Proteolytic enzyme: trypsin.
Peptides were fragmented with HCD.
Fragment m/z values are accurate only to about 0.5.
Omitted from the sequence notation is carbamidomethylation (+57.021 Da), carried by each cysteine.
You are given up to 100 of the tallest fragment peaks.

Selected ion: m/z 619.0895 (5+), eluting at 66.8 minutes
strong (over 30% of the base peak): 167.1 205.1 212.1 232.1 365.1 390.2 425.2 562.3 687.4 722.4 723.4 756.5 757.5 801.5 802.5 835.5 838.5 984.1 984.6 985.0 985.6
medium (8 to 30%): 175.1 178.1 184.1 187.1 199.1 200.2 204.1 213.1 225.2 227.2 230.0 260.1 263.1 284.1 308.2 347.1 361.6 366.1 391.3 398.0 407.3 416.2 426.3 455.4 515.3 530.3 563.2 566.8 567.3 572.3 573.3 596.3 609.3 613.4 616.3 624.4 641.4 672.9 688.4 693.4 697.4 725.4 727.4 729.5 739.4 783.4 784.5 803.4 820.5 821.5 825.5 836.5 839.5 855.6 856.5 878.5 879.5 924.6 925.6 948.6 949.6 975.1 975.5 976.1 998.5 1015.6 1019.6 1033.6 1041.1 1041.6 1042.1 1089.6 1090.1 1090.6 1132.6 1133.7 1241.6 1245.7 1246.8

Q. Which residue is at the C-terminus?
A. Arginine, written R.

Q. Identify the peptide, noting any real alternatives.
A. HSTVFDNLPNPDDRKDYELLCGDNTR
ID confidence: 0.99

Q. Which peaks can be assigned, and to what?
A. 175.1 = y1+; 390.2 = y3+; 562.3 = y5+; 722.4 = y6+; 835.5 = y7+; 948.6 = y8+; 820.5 = y13++; 984.1 = y16++; 1041.1 = y17++; 1089.6 = y18++; 225.2 = b2+; 425.2 = b4+; 572.3 = b5+; 687.4 = b6+; 801.5 = b7+; 308.2 = b3-H2O+; 407.3 = b4-H2O+; 783.4 = b7-H2O+; 391.3 = y3+ iso1; 563.2 = y5+ iso1; 688.4 = b6+ iso1; 723.4 = y6+ iso1; 802.5 = b7+ iso1; 836.5 = y7+ iso1; 949.6 = y8+ iso1

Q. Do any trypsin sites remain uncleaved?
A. 2: after R14 and K15.

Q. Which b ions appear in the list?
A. b2, b4, b5, b6 and b7.